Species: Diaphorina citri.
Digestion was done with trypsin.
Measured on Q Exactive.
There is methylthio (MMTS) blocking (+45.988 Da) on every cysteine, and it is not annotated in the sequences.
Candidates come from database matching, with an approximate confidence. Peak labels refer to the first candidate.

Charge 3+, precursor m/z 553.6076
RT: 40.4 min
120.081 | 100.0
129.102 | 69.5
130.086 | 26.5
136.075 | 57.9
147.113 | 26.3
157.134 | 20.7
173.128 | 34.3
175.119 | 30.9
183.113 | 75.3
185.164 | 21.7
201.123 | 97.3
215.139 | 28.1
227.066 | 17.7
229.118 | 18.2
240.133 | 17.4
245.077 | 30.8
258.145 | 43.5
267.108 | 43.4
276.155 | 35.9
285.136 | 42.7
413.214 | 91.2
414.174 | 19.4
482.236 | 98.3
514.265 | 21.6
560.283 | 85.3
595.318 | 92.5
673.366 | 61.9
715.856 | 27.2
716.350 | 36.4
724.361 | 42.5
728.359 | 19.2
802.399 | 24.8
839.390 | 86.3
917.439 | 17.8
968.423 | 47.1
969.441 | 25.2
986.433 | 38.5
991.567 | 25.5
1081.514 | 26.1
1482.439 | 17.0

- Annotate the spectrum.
  y1 +K (147.113), y2 +E (276.155), y3 +H (413.214), y4 +F (560.283), y5 +L (673.366), y7 +DE (917.439), y11++ (715.856), b2 +EV (229.118), b8 (986.433), y1-H2O (129.102), y1-NH3 (130.086), y2-H2O (258.145), b4-H2O (482.236), b5-H2O (595.318), b6-H2O (724.361), b7-H2O (839.390), b8-H2O (968.423), b9-H2O (1081.514), a2 (201.123), internal-ED-H2O (227.066), internal-ED (245.077), internal-HE (267.108), internal-FH (285.136), internal-FHE (414.174), internal-DRLE (514.265), imm(F) (120.081)

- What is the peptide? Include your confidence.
  EVDRLEDELFHEK (confidence 99%)

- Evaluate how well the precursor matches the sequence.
  Error in ppm: +3.7 (calculated m/z 553.6055).

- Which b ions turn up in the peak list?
  b2 and b8.